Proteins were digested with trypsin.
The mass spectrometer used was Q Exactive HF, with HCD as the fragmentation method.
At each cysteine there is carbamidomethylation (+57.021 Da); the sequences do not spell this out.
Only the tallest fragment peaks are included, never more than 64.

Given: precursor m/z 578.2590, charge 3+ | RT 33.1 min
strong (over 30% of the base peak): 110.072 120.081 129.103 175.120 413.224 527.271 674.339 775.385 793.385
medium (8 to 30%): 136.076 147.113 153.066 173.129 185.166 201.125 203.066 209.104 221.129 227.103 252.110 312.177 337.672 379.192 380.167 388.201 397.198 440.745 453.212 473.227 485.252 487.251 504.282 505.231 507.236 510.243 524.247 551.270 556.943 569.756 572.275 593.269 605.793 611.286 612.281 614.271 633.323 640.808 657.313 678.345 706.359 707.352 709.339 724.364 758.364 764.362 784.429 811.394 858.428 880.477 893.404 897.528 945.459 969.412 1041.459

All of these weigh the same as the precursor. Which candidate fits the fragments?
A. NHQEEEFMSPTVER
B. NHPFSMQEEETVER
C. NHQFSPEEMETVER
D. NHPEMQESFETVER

Selected: C, NHQFSPEEMETVER. Matched fragment ions of the b and y series: 4 for A, 5 for B, 9 for C and 4 for D.

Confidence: confident, 99%
Matched peaks: H immonium (110.072), F immonium (120.081), y1 (175.120), b2 (252.110), b3 (380.167), y4-NH3 (487.251), y4 (504.282), b5 (614.271), y5 (633.323), y6 (764.362), y7 (893.404), b8 (969.412)